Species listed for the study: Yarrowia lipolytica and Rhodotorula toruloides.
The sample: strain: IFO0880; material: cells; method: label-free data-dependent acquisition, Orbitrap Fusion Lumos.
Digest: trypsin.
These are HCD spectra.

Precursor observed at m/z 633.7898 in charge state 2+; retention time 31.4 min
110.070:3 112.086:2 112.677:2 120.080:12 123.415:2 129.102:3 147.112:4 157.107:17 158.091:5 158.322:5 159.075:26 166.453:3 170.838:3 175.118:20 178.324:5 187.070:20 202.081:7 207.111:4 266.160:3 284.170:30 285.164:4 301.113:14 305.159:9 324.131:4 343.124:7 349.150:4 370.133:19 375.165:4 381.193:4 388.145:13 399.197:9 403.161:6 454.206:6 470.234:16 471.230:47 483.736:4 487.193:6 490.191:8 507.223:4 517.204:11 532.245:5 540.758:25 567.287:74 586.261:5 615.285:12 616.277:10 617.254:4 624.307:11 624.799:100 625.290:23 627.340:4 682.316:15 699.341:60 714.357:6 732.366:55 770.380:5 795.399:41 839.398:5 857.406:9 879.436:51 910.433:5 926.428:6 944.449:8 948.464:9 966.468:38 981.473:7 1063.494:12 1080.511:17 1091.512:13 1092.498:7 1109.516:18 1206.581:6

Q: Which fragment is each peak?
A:
* 147.112 = y1
* 284.170 = y2
* 399.197 = y3
* 470.234 = y4
* 732.366 = y6
* 879.436 = y7
* 966.468 = y8
* 483.736 = y8 2+
* 1080.511 = y9
* 540.758 = y9 2+
* 187.070 = b2
* 301.113 = b3
* 388.145 = b4
* 129.102 = y1-H2O
* 266.160 = y2-H2O
* 381.193 = y3-H2O
* 615.285 = y5-H2O
* 714.357 = y6-H2O
* 948.464 = y8-H2O
* 1063.494 = y9-NH3
* 532.245 = y9-NH3 2+
* 370.133 = b4-H2O
* 517.204 = b5-H2O
* 616.277 = b6-H2O
* 617.254 = b6-NH3
* 159.075 = a2
* 202.081 = int(NS)
* 324.131 = int(ADH)
* 349.150 = int(NSF)
* 487.193 = int(YADH)
* 110.070 = imm H
* 120.080 = imm F

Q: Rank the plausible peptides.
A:
  DANSFVYADHK (confidence 99%)

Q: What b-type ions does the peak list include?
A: b2, b3 and b4.

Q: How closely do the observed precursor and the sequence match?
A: The calculated m/z comes out at 633.7911, for an error of -2.1 ppm.

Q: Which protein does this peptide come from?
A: Pre-mRNA-splicing factor SYF2 (Rt10032_c16g5620, A0A511KMK4, Rhodotorula toruloides), residues 240 to 250; it is shared, with other genes numbering 2.